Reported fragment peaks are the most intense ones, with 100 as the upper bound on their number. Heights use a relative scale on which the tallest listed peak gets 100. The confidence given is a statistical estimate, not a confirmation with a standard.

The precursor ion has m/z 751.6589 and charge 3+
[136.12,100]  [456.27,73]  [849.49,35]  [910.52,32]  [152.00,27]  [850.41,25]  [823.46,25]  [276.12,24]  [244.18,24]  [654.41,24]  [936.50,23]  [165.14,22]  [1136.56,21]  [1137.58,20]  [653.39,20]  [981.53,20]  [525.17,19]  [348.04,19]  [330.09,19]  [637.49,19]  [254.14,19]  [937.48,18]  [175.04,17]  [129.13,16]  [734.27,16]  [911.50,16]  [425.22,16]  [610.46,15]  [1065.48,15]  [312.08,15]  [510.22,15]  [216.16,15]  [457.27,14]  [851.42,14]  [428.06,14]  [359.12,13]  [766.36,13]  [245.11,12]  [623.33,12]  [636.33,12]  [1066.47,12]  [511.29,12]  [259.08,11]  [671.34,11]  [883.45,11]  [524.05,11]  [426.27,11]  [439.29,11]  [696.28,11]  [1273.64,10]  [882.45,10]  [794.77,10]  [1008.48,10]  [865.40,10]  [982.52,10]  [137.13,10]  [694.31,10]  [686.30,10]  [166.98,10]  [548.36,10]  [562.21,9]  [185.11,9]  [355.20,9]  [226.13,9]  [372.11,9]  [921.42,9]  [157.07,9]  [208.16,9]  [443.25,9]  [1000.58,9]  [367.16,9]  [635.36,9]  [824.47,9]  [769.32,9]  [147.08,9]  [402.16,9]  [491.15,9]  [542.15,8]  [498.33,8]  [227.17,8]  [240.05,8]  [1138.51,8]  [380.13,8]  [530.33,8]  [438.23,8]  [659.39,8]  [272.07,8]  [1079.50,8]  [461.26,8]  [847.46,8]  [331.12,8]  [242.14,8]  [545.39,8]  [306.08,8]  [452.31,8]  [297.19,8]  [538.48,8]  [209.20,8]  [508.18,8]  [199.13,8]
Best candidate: SPSANENS[+79.9663]LHAESPGFSQASR (60%); or SPS[+79.9663]ANENSLHAESPGFSQASR (20%); or S[+79.9663]PSANENSLHAESPGFSQASR (15%)
Localization is not certain.
Species: Mus musculus; Precursor neutral mass: 2251.955 Da
Peak annotations, assuming the first: y1 at 175.04, y4 at 461.26, y5 at 548.36, y8 at 849.49, y9 at 936.50, y10 at 1065.48, y11 at 1136.56, y12 at 1273.64, y12(2+) at 637.49, b2 at 185.11, b3 at 272.07, b12(2+) at 659.39, y4-H2O at 443.25, y5-H2O at 530.33, b3-H2O at 254.14, b5-H2O at 439.29, b8-H3PO4 at 769.32, b9-H3PO4 at 882.45, b10-H3PO4(2+) at 510.22, b12-H3PO4(2+) at 610.46, a2 or y1-H2O at 157.07, a3 or y2-H2O at 244.18, y10 iso1 at 1066.47

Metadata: Species sampled: Mus musculus. Measured on Orbitrap Fusion Lumos. Fragment masses are of low resolution, good to about 0.5 m/z.